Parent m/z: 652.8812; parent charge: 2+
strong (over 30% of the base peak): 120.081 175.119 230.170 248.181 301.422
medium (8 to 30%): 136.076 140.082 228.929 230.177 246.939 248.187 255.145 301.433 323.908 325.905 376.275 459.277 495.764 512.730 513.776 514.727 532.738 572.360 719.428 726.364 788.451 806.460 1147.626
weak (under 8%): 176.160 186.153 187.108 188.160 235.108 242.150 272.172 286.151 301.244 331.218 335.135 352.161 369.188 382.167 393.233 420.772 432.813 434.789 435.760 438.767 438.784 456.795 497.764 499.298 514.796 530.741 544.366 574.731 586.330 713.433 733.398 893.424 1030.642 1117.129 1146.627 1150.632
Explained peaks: 175.119 y1 +R; 272.172 y2 +P; 499.298 y4 +LN; 586.330 y5 +S; 733.398 y6 +F; 331.218 b1 +[TMT6plex]-T; 459.277 b2 +Q; 572.360 b3 +L; 719.428 b4 +F; 806.460 b5 +S; 255.145 y2-17; 369.188 y3-17; 788.451 b5-18; 544.366 a3; 120.081 immonium F; 230.170 cleaved tag
Candidate: [TMT6plex]-TQLFSLNPR
Conf.: high
Chemical formula: C56[13C]4H98N15[15N]O16; Bonds covered: 7 of 8; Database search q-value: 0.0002; Source protein: Protocadherin gamma subfamily A, 7 (Pcdhga7, Q6DD96); Taxon: Mus musculus; Measured neutral mass: 1303.748 Da

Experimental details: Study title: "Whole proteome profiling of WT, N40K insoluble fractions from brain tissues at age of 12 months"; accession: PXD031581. Source organism: Mus musculus. Conditions of this sample: run type: fraction series; material: hippocampus; time: 12 months of age; extract: RIPA-insoluble fraction (8 M urea, 2% SDS); tmt mix: wild type and N40K transgenic; fraction: 30. Protease: trypsin. Fragmentation by HCD; spectra measured on Q Exactive HF.